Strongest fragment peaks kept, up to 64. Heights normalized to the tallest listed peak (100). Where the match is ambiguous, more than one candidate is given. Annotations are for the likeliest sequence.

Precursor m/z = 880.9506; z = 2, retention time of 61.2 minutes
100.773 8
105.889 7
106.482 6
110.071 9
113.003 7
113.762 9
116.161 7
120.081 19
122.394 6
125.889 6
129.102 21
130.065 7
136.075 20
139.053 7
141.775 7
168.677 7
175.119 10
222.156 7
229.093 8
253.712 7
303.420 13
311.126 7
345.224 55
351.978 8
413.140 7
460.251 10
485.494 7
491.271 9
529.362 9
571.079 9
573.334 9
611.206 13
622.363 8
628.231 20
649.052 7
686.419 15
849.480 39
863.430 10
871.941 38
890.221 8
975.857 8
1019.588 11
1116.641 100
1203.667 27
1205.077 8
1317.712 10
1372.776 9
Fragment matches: [(175.119, "y1 +R"), (345.224, "y3 +GL"), (460.251, "y4 +D"), (573.334, "y5 +L"), (686.419, "y6 +L"), (849.480, "y7 +Y"), (1019.588, "y9 +AV"), (1116.641, "y10 +P"), (1203.667, "y11 +S"), (1317.712, "y12 +N"), (628.231, "b7-NH3"), (871.941, "parent-H2O^2"), (229.093, "NN internal"), (136.075, "imm(Y)")]
Assignment: QSGGNNSPAVYLLDGLR 0.99
Monoisotopic mass: 1759.8853 Da
Explained intensity: 56%
Cleavages seen: 10 of 16
Neutral mass: 1759.887 Da
Residues whose order the peaks leave open: Q1-N5, A9-V10, G15-L16

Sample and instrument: The study's record names Homo sapiens and Mycobacterium tuberculosis H37Rv. Sample details: material: exhaled breath condensate; extract: total protein, trypsin digest. Proteins were cut into peptides with trypsin. Instrument = Q Exactive HF-X.